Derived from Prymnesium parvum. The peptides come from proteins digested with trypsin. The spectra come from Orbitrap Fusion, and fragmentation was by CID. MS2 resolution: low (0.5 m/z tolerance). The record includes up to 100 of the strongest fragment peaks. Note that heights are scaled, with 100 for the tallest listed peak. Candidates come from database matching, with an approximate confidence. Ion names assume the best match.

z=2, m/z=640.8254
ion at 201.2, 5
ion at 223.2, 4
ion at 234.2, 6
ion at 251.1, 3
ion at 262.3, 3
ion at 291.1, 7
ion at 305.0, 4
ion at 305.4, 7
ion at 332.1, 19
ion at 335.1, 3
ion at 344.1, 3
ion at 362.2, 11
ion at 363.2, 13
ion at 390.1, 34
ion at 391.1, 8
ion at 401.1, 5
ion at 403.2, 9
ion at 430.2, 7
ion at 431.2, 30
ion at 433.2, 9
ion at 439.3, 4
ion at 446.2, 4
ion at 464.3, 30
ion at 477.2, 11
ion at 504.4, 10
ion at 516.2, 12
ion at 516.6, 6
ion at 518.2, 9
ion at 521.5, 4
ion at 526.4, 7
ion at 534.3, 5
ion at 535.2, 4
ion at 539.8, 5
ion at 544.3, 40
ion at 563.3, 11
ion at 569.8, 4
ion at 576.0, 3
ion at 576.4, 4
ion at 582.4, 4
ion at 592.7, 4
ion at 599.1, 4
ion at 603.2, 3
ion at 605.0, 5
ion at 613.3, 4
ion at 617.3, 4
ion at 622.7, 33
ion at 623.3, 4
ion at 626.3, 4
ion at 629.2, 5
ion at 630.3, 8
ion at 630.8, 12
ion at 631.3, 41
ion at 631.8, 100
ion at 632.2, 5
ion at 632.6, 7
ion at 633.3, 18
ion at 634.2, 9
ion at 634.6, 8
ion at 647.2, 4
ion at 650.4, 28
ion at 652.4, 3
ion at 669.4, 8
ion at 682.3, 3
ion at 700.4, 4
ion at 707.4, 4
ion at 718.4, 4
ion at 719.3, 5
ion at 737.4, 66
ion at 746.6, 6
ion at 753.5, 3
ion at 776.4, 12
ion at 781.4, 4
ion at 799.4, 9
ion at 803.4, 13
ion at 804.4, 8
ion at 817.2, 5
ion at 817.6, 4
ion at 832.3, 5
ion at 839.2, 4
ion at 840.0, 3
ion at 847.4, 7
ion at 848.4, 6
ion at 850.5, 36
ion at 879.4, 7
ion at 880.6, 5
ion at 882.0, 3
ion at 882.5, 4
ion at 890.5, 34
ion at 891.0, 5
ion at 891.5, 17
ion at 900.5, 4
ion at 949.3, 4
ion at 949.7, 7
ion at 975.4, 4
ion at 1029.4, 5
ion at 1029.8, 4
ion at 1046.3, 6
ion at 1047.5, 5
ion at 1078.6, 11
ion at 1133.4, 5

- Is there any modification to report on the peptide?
  No modifications to list.

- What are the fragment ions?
  262.3 = y2+ +SR, 363.2 = y3+ +T, 464.3 = y4+ +T, 563.3 = y5+ +V, 650.4 = y6+ +S, 737.4 = y7+ +S, 850.5 = y8+ +L, 1078.6 = y10+ +EV, 332.1 = b3+ +MAE, 431.2 = b4+ +V, 544.3 = b5+ +L, 631.3 = b6+ +S, 718.4 = b7+ +S, 817.6 = b8+ +V, 446.2 = y4-H2O+, 633.3 = y6-NH3+, 526.4 = b5-H2O+, 613.3 = b6-H2O+, 700.4 = b7-H2O+, 799.4 = b8-H2O+, 900.5 = b9-H2O+, 403.2 = a4+, 631.8 = prec-H2O++, 634.2 = y6-NH3+ isotope

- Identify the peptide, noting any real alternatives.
  MAEVLSSVTTSR
Probability: 0.99

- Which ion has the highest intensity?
  Ion: prec-H2O++. m/z: 631.8. Corresponds to the whole peptide after loss of water.

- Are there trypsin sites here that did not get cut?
  No, none.

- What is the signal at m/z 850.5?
  That's y8+ at m/z 850.5, in other words the last 8 residues (LSSVTTSR), charge 1+.

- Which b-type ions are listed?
  b3, b4, b5, b6, b7 and b8.